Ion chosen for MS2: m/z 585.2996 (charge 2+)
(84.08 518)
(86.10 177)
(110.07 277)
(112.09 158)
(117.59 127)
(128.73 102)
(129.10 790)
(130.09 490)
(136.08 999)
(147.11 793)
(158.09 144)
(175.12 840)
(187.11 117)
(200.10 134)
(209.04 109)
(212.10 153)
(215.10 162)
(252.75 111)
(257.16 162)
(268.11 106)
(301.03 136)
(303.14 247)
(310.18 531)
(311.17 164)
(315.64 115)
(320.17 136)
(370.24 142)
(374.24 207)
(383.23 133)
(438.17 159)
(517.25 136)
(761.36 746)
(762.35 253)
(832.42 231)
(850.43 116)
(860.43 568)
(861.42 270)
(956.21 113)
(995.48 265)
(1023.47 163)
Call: YRPQSEVYK, confident, 98%
Chemical formula: C53H80N14O16; Calculated monoisotopic mass: 1168.5877 Da; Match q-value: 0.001; From protein: DNA 3'-5' helicase (NITMOv2_2264, A0A0K2GCJ6); Residues: 1088-1096; Organism: Nitrospira moscoviensis; Observed mass: 1168.585 Da
Identified fragments:
* 147.11 = y1
* 310.18 = y2
* 850.43 = y7
* 320.17 = b2
* 761.36 = b6
* 860.43 = b7
* 1023.47 = b8
* 129.10 = y1-H2O
* 130.09 = y1-NH3
* 832.42 = y7-H2O
* 303.14 = b2-NH3
* 84.08 = imm. K-NH3
* 112.09 = imm. R-NH3
* 136.08 = imm. Y

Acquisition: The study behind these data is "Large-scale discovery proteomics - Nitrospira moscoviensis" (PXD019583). The sample under study is from Nitrospira moscoviensis. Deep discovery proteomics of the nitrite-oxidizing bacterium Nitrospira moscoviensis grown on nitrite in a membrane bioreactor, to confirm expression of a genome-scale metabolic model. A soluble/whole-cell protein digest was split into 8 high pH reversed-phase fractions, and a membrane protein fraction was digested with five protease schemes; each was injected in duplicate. Conditions of this sample: run type: fraction series; strain: M-1; genome: NZ_CP011801.1; material: cells; medium: NOB mineral salts medium with nitrite; setting: membrane bioreactor, steady state; extract: soluble protein fraction, high pH reversed-phase fractionated; fraction: high pH fraction 3. Digestion of the proteins employed trypsin. These spectra were measured on Q Exactive.